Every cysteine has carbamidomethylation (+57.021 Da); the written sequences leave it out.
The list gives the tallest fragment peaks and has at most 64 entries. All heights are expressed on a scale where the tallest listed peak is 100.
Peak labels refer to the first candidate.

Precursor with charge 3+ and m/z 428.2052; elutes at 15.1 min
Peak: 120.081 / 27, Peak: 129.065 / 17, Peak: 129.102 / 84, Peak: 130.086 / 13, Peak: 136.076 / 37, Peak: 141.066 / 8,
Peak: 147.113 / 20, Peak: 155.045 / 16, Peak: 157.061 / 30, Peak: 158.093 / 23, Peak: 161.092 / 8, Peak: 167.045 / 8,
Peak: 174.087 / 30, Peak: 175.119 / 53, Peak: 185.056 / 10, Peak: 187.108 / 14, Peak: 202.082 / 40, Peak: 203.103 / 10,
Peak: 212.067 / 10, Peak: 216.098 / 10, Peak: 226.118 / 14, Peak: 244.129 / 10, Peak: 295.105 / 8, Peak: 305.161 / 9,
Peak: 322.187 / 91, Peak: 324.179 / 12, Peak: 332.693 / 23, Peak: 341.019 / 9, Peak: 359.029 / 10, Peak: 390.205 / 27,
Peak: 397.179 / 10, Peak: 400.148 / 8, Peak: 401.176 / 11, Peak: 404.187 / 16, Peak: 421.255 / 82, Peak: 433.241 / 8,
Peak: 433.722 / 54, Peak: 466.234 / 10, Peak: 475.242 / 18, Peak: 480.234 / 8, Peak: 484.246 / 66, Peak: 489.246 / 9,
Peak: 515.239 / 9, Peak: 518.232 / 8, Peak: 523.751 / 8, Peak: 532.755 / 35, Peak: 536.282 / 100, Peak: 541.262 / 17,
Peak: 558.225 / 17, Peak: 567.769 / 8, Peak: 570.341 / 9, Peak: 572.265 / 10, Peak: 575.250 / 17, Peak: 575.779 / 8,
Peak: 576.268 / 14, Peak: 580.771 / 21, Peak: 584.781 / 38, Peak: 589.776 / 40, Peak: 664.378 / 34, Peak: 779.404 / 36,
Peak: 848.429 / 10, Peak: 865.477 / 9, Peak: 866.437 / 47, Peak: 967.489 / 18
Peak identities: 536.282 -> y4; 322.187 -> y2; 421.255 -> y3; 484.246 -> y8++; 433.722 -> y7++; 175.119 -> y1; 866.437 -> y7; 202.082 -> b2; 584.781 -> y10++; 779.404 -> y6; 532.755 -> y9-NH3++; 664.378 -> y5; 174.087 -> a2; 390.205 -> y6++; 120.081 -> immonium F; 158.093 -> y1-NH3; 332.693 -> y5++; 475.242 -> y8-H2O++; 967.489 -> y8; 541.262 -> y9++; 576.268 -> y10-NH3++; 324.179 -> y5-NH3++; 244.129 -> internal DK; 185.056 -> b2-NH3; 216.098 -> internal NT; 848.429 -> y7-H2O; 305.161 -> y2-NH3; 575.779 -> y10-H2O++; 400.148 -> b4-NH3
Candidates:
1. NSNTSDKDVFR (0.99)
PTMs: none; Error: -0.9 ppm; Cleavages seen: 10 of 10; Measured neutral mass: 1281.594 Da

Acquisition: enzyme=trypsin. Fragment spectra were generated by HCD and measured on Q Exactive HF.